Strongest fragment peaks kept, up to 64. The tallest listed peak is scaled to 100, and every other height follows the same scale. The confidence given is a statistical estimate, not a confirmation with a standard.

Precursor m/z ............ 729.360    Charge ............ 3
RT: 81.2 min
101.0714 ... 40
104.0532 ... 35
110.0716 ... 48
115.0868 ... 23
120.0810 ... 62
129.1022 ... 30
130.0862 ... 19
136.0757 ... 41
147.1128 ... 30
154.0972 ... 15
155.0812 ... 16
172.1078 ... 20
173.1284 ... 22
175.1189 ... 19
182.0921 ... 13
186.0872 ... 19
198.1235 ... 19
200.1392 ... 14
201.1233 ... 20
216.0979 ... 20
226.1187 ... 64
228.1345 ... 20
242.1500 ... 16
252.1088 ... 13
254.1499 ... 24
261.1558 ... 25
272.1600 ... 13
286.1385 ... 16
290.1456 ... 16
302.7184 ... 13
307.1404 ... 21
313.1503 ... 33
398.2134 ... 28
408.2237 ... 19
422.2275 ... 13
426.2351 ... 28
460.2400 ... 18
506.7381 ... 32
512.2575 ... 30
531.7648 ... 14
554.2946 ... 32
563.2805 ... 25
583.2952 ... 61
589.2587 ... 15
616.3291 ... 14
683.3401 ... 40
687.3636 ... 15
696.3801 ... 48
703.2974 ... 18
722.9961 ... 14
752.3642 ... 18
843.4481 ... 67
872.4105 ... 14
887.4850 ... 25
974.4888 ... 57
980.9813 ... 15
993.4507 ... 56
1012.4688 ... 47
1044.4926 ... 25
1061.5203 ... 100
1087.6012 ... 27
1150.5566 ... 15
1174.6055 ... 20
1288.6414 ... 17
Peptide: PQSIQESQNLSMFLANHNK [99%]
Modifications: none
Chemical formula: C93H148N28O31S
Theoretical neutral mass: 2185.0586 Da
Share of listed intensity explained: 69%
Cleavages seen: 16 of 18
From protein: Cytoplasmic FMR1-interacting protein 1 (CYFIP1, Q7L576)
Position in protein: 201-219
Organism: Homo sapiens
Ions assigned: y1 at 147.1128, y2 at 261.1558, y3 at 398.2134, y4 at 512.2575, y5 at 583.2952, y6 at 696.3801, y7 at 843.4481, y7++ at 422.2275, y8 at 974.4888, y9 at 1061.5203, y10 at 1174.6055, y11 at 1288.6414, y17++ at 980.9813, b2 at 226.1187, b3 at 313.1503, b4 at 426.2351, b5 at 554.2946, b6 at 683.3401, b9 at 1012.4688, y1-H2O at 129.1022, y1-NH3 at 130.0862, y9-NH3 at 1044.4926, y15-NH3++ at 872.4105, b4-H2O at 408.2237, a2 at 198.1235, SI-CO internal at 173.1284, AN internal at 186.0872, NL-CO internal at 200.1392, SI internal at 201.1233, QS internal at 216.0979, NL internal at 228.1345, IQ internal at 242.1500, NH internal at 252.1088, imm. Q at 101.0714, imm. M at 104.0532, imm. H at 110.0716, imm. F at 120.0810

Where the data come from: Source species: Homo sapiens. The spectra were recorded with HCD fragmentation.